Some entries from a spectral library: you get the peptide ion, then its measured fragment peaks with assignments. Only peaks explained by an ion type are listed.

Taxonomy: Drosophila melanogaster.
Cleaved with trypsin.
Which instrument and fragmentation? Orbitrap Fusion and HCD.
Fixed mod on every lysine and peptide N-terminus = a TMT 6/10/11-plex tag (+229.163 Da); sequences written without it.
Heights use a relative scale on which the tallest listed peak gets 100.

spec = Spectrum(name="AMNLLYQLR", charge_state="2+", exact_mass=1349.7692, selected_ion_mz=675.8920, msms={136.076: (37, "imm. Y"), 158.093: (17, "y1-NH3"), 175.119: (62, "y1"), 230.170: (90, "whole tag"), 246.091: (6, "internal-MN"), 271.177: (14, "y2-NH3"), 273.213: (23, "a1"), 288.203: (9, "y2"), 292.129: (15, "internal-YQ"), 301.207: (35, "b1"), 359.175: (9, "internal-MNL"), 399.235: (7, "y3-NH3"), 404.253: (7, "a2"), 405.213: (7, "internal-LYQ"), 416.262: (7, "y3"), 432.248: (18, "b2"), 518.296: (8, "a3"), 546.291: (64, "b3"), 562.299: (7, "y4-NH3"), 579.325: (14, "y4"), 631.380: (23, "a4"), 659.376: (95, "b4"), 667.377: (9, "prec-NH3++"), 692.410: (13, "y5"), 744.465: (11, "a5"), 772.460: (100, "b5"), 805.494: (12, "y6"), 907.528: (6, "a6"), 919.537: (23, "y7"), 935.524: (35, "b6"), 1050.578: (31, "y8"), 1063.582: (20, "b7")})
Assignment confidence: firm, 99%